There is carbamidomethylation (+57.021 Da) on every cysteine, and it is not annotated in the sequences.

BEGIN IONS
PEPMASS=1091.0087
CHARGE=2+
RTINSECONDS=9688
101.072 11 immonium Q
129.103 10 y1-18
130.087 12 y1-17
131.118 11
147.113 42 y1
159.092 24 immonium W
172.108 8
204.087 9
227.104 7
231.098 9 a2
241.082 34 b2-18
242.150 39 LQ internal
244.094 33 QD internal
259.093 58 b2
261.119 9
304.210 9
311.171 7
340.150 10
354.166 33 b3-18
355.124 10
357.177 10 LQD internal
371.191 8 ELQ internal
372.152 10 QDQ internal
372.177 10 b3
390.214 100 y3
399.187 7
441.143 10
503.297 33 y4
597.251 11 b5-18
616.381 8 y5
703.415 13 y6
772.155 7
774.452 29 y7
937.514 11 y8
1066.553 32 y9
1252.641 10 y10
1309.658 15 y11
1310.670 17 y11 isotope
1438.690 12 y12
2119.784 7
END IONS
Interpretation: EELQDQEGWEYASLIGWK
P(correct): 0.99
Alternatives: none in contention
Modifications: none | Elemental formula: C99H141N23O33 | Error: -1.5 ppm | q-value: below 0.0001 | Source protein: Myoferlin (MYOF, Q9NZM1) | Cleavage: one end was not made by the enzyme | Order taken from the database: Q4-Q6, G16-W17

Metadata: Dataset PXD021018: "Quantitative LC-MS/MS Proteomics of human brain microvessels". The sample material stems from Homo sapiens. Label-free quantitative proteomics of microvessels isolated from human brain samples to measure drug-metabolizing enzymes, transporters and other proteins for use in physiologically based pharmacokinetic models. The samples are individual donor brains. Recorded for this sample: material: brain microvessels; extract: tryptic peptides (FASP). Digest: trypsin. Which instrument and fragmentation? Q Exactive HF and HCD.